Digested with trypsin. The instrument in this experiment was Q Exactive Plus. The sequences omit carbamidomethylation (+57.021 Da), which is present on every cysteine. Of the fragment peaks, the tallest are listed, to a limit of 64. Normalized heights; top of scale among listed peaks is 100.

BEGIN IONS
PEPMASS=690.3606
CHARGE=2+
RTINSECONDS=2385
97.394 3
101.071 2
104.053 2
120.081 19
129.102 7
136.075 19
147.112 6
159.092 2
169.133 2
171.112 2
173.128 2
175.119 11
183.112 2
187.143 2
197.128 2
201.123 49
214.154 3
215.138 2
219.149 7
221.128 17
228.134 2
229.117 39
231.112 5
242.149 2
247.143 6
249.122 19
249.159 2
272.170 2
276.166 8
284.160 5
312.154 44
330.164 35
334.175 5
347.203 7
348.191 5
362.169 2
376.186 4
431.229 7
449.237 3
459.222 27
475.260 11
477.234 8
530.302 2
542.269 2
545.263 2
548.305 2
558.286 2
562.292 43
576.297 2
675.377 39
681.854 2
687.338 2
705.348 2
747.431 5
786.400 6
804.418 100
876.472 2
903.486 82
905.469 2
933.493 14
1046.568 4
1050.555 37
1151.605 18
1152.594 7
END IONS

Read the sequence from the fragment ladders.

The precursor ion at m/z 690.3606 carries charge 2+, so its neutral mass is 1378.707 Da.

y ladder as read from the C-terminus, with water plus a proton (19.018) as the base:
y1 175.119: +156.101 = R
y2 276.166: +101.047 = T
y3 347.203: +71.037 = A
y4 475.260: +128.057 = Q
y5 562.292: +87.032 = S
y6 675.377: +113.085 = L/I
y7 804.418: +129.041 = E
y8 903.486: +99.068 = V
y9 1050.555: +147.069 = F
y10 1151.605: +101.050 = T
Subtract the last y ion from the whole peptide (MH+): 228.11 = a gap that could be D + L/I, or E + V, or M + P

The b-ion series, read from the N-terminus, with a start of 1.007 (one proton):
b2 229.117: +228.110 = a gap that could be D + L/I, or E + V, or M + P
b3 330.164: +101.047 = T
b4 477.234: +147.070 = F
b5 576.297: +99.063 = V
b6 705.348: +129.051 = E
b8 905.469: +200.121 = a gap that could be L/I + S, or T + V

These steps get as far as <228.110>TFVELSQATR, leaving the gaps open. L is written for L/I.

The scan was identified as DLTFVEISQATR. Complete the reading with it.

DL weighs 228.111, for the gap of 228.110.
Whole peptide: calculated 1378.709 Da, measured 1378.707.

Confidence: 0.99
Annotation:
y(1)	175.119
y(2)	276.166
y(3)	347.203
y(4)	475.260
y(5)	562.292
y(6)	675.377
y(7)	804.418
y(8)	903.486
y(9)	1050.555
y(10)	1151.605
b(2)	229.117
b(3)	330.164
b(4)	477.234
b(5)	576.297
b(6)	705.348
b(8)	905.469
y(5)-NH3	545.263
b(3)-H2O	312.154
b(4)-H2O	459.222
b(5)-H2O	558.286
b(6)-H2O	687.338
a(2)	201.123
a(4)	449.237
a(5)	548.305
precursor-NH3²⁺	681.854
internal LT-CO	187.143
internal LT-H2O	197.128
internal LT	215.138
internal FV-CO	219.149
internal TF-CO	221.128
internal TF-H2O	231.112
internal FV	247.143
internal TF	249.122
internal TFV	348.191
internal FVE	376.186
imm Q	101.071
imm F	120.081